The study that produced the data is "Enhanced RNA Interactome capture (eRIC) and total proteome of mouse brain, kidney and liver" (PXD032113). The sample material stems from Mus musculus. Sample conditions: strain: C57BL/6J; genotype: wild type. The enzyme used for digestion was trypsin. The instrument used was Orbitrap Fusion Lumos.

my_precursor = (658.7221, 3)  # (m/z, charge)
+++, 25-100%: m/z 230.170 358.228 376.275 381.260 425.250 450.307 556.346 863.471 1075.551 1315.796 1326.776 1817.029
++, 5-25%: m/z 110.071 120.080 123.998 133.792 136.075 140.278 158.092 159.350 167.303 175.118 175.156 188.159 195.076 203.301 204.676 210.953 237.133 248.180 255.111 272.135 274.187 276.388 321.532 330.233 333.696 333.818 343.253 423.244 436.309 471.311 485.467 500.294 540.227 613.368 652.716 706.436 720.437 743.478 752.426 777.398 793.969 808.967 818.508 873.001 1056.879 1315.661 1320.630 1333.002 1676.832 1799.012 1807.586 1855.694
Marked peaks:
175.118 → y1 +R
863.471 → y7
1075.551 → y9 +PD
752.426 → y11^2 +AK(tmt)
808.967 → y12^2 +L
358.228 → b1 +(tmt)-Q
471.311 → b2 +L
450.307 → b4^2 +AK(tmt)
556.346 → b6^2 +PD
613.368 → b7^2 +N
1326.776 → b8 +T
720.437 → b9^2 +L
793.969 → b10^2 +F
158.092 → y1-NH3
272.135 → y2-NH3
330.233 → a1
652.716 → prec-H2O^3
120.080 → imm(F)
230.170 → cleaved tag
Sequence: (tmt)-QLAK(tmt)PDNTLFVNR - 0.99
Chemical formula: C83[13C]8H150N22[15N]2O24
Mass error: -1.0 ppm
Explained intensity: 47%
Backbone bonds with an ion: 9 of 12
From protein: Vacuolar protein sorting-associated protein 8 homolog (Vps8, Q0P5W1)
Position in protein: 839-851
Organism: Mus musculus
Residues the ladder does not order: A3-K4, P5-D6, V11-N12